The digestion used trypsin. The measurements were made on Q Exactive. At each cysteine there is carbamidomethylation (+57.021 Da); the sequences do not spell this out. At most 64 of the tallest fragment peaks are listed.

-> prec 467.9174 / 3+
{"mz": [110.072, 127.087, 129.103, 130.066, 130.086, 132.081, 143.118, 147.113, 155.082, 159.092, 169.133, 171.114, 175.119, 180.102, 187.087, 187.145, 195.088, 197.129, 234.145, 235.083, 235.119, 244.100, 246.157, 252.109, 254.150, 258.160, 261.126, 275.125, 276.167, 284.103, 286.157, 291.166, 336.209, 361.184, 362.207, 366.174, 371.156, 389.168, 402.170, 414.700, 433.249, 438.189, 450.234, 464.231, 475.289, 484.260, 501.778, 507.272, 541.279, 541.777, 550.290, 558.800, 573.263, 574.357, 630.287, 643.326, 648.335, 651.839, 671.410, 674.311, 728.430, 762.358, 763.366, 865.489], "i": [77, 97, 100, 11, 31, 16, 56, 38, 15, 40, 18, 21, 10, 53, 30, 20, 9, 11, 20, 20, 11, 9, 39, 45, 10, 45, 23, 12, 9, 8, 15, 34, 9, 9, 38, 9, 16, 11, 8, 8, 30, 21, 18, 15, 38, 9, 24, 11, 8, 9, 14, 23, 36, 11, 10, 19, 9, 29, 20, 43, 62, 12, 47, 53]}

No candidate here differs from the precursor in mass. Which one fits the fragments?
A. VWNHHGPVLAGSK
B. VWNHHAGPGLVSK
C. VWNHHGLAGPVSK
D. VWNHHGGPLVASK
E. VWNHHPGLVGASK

Candidate A, VWNHHGPVLAGSK.

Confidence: secure
Assigned peaks:
129.10	y1-18
127.09	int(GP-28)
110.07	imm(H)
728.43	y8
865.49	y9
252.11	int(NH)
258.16	a2
674.31	b5
159.09	imm(W)
147.11	y1
475.29	y5
362.21	y4
291.17	y3
130.09	y1-17
433.25	y9(2+)
651.84	y12(2+)
501.78	y10(2+)
558.80	y11(2+)
438.19	int(WNH)
671.41	y7
234.15	y2
643.33	y12-17(2+)
169.13	int(PV-28)
155.08	int(GP)
286.16	b2
464.23	b8(2+)
550.29	y11-17(2+)
275.13	int(HH)
389.17	int(NHH)
574.36	y6
197.13	int(PV)
254.15	int(GPV)
336.21	y7(2+)
195.09	int(HG)
366.17	b6(2+)
414.70	b7(2+)